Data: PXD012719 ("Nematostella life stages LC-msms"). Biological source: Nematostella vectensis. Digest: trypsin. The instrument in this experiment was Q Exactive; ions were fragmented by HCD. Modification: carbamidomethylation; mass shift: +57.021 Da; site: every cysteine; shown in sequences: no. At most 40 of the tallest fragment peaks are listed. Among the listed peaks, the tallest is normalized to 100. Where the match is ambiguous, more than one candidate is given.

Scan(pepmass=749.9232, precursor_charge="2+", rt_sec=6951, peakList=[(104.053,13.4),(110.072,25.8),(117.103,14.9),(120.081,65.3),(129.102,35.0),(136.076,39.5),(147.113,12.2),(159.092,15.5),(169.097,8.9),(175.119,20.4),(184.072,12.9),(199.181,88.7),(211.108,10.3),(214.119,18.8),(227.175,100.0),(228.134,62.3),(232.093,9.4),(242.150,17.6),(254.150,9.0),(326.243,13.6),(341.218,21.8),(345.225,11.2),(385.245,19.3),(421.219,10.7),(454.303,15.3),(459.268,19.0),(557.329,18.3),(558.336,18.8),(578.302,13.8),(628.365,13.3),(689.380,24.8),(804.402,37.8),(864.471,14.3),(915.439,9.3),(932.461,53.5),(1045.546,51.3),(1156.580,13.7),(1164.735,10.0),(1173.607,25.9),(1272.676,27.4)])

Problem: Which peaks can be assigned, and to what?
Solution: b2 (227.175), a2 (199.181), internal VQ (228.134), y8 (932.461), y9 (1045.546), y7 (804.402), y11 (1272.676), y10 (1173.607), y6 (689.380), internal IVQ (341.218), y1 (175.119), y4 (459.268), internal VN (214.119), y5 (558.336), internal QL (242.150), b4 (454.303), y10-H2O^2+ (578.302), y10-NH3 (1156.580), b3 (326.243), imm(M) (104.053), y3 (345.225), y8-NH3 (915.439)

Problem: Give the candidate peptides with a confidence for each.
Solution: LIVQLQDMVNGLR - 99%